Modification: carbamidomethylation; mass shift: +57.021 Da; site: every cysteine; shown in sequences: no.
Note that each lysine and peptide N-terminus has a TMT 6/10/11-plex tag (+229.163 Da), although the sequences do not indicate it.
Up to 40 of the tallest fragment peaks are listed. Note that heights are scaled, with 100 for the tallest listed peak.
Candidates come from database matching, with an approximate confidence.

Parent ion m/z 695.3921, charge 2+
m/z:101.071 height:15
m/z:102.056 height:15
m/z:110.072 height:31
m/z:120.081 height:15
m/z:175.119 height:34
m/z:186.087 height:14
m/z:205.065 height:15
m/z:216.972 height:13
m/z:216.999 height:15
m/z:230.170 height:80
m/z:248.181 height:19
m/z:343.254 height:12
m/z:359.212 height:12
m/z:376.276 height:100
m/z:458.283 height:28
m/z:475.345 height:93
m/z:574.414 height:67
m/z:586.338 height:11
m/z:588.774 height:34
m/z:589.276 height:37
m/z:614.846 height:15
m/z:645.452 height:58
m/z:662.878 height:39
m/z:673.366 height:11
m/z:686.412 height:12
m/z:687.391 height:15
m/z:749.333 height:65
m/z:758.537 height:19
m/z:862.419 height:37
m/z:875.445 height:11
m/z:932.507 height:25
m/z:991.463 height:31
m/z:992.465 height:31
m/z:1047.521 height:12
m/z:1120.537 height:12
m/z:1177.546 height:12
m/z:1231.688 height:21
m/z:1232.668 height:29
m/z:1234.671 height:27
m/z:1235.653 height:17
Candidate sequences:
1. LDQTMGLNLR | fairly confident, 90%
PTMs: only the fixed ones
Formula: C56[13C]4H105N16[15N]O18S
Calculated mass: 1388.7649 Da
Precursor mass error: +3.4 ppm
Bond coverage: 6 of 9
Neutral mass: 1388.770 Da
Labelled peaks: cleaved tag = 230.170; y1 = 175.119; b2 = 458.283; y8 = 932.507; b4 = 687.391; imm(Q) = 101.071; y9 = 1047.521; b1 = 343.254; b6 = 875.445; b3 = 586.338
Probable co-eluting peptide: EMSGDLEQGM(+15.99)LAVVK (3+), giving y1 = 376.276; y2 = 475.345; y3 = 574.414; y4 = 645.452; b5 = 749.333; y5 = 758.537; b6 = 862.419; b7 = 991.463

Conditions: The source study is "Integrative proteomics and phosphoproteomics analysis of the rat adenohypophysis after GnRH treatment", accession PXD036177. Taxon: Rattus norvegicus. Sample details: material: adenohypophysis; multiplexed conditions: negative control and GnRH (gonadorelin) treated. The peptides come from proteins digested with trypsin. The instrument in this experiment was Q Exactive HF; ions were fragmented by HCD.